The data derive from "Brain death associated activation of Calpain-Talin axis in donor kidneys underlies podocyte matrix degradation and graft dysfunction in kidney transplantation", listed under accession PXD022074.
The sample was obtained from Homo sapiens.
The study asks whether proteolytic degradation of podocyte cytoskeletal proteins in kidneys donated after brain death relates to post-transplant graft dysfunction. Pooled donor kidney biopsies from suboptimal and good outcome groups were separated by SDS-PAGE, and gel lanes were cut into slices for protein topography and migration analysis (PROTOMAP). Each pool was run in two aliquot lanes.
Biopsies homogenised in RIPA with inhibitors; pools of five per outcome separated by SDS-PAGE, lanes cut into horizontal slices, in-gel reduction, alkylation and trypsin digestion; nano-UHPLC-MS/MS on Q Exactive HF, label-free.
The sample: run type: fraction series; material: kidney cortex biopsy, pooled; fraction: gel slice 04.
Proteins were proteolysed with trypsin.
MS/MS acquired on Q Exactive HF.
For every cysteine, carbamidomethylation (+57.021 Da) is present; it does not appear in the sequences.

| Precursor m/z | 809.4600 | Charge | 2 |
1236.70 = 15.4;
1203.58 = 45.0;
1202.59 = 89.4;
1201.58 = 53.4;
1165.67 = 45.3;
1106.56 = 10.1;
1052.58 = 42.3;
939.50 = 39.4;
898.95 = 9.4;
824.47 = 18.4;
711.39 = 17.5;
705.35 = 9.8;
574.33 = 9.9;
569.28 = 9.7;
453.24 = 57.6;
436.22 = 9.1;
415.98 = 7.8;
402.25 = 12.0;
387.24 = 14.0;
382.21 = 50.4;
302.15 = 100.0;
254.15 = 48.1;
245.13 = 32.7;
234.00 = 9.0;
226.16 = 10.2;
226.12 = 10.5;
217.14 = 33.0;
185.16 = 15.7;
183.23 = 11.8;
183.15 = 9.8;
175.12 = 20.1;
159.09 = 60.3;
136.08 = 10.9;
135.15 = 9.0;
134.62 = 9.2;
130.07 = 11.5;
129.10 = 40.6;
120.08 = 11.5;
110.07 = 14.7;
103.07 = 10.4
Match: [Delta:H(2)C(2)]-LNQALLDLHALGSAR [good, 85%]
PTMs: an acetaldehyde adduct on the N-terminus; Calculated monoisotopic mass: 1616.8998 Da; Backbone bonds with an ion: 9 of 14; Precursor neutral mass: 1616.905 Da; Order not shown by the fragments: L1-N2, A10-A14
Fragment annotation: 110.07 is imm H, 175.12 is y1, 226.16 is a2, 254.15 is b2, 382.21 is b3, 436.22 is b4-NH3, 453.24 is b4, 574.33 is y6, 711.39 is y7, 824.47 is y8, 939.50 is y9, 1052.58 is y10, 1165.67 is y11, 1236.70 is y12